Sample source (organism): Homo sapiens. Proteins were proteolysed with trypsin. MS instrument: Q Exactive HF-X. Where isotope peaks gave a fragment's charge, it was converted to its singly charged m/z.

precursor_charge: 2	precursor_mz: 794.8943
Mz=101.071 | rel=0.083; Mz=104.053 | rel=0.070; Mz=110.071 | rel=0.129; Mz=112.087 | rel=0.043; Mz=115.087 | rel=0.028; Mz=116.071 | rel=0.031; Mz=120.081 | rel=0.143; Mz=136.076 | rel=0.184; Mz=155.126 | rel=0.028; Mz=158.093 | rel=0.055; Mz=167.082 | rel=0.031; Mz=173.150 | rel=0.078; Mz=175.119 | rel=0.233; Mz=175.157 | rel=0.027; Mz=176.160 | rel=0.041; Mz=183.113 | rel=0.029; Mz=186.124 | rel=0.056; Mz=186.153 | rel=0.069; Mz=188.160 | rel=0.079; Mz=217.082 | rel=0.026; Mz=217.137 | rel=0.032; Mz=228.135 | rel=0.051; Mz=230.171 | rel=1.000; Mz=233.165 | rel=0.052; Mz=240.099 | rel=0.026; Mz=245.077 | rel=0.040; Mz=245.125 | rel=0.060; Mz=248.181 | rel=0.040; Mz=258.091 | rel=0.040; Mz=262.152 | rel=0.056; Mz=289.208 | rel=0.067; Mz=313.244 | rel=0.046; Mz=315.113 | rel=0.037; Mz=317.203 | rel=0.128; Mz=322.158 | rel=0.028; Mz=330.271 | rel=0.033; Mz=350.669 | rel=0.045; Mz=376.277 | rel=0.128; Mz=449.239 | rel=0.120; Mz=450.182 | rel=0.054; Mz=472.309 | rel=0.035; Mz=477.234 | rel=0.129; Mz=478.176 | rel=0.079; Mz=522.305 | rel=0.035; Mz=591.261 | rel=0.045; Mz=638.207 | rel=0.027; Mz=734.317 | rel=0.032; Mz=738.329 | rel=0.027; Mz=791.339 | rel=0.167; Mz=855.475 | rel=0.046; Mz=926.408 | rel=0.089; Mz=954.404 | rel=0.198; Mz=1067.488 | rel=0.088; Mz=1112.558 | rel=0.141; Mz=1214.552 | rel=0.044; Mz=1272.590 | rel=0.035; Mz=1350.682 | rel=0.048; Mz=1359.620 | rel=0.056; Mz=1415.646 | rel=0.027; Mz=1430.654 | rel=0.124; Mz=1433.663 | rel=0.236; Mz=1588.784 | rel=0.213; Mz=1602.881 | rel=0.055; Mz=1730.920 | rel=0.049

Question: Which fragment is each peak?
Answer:
175.119 → y1
262.152 → y2
522.305 → y4
855.475 → y7
1112.558 → y9
1272.590 → y10
317.203 → b1
477.234 → b2
734.317 → b4
791.339 → b5
954.404 → b6
1067.488 → b7
1214.552 → b8
158.093 → y1-NH3
245.125 → y2-NH3
289.208 → a1
449.239 → a2
926.408 → a6
1588.784 → p
315.113 → internal-PC(+57.02)G
478.176 → internal-PC(+57.02)GY
591.261 → internal-PC(+57.02)GYI
738.329 → internal-PC(+57.02)GYIF
112.087 → imm R-NH3
120.081 → imm F
136.076 → imm Y
230.171 → cleaved tag

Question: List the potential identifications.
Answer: (+229.16)-SC(+57.02)PC(+57.02)GYIFISR
How sure: 0.99

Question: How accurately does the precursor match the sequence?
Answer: The theoretical m/z is 794.8943, which gives an error of 0.0 ppm.